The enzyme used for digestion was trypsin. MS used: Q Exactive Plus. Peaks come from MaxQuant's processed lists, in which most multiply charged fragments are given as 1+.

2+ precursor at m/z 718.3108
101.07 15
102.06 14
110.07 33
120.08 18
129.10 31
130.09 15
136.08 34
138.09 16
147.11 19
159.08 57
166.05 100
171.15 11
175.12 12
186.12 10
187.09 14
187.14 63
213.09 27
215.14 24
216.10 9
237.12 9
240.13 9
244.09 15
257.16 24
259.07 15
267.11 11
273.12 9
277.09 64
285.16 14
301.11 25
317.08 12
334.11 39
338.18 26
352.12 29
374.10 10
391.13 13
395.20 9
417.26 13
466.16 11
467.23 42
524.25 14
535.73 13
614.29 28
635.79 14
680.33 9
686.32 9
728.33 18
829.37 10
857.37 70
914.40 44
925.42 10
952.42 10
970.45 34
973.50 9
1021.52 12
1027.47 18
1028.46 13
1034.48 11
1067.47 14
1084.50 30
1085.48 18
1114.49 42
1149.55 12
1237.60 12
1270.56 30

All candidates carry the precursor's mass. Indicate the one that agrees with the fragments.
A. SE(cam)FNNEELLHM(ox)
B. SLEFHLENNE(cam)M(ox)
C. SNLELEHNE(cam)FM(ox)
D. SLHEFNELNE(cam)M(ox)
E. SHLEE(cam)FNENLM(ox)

Answer: D
Matching b and y ions: 3 for A, 8 for B, 4 for C, 12 for D and 6 for E.

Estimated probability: 90%
Ions assigned:
  102.06 imm. E
  110.07 imm. H
  120.08 imm. F
  166.05 y1+
  334.11 y2-H2O+
  338.18 b3+
  352.12 y2+
  466.16 y3+
  467.23 b4+
  614.29 b5+
  635.79 b10++
  728.33 b6+
  857.37 b7+
  970.45 b8+
  1067.47 b9-NH3+
  1084.50 b9+
  1270.56 b10+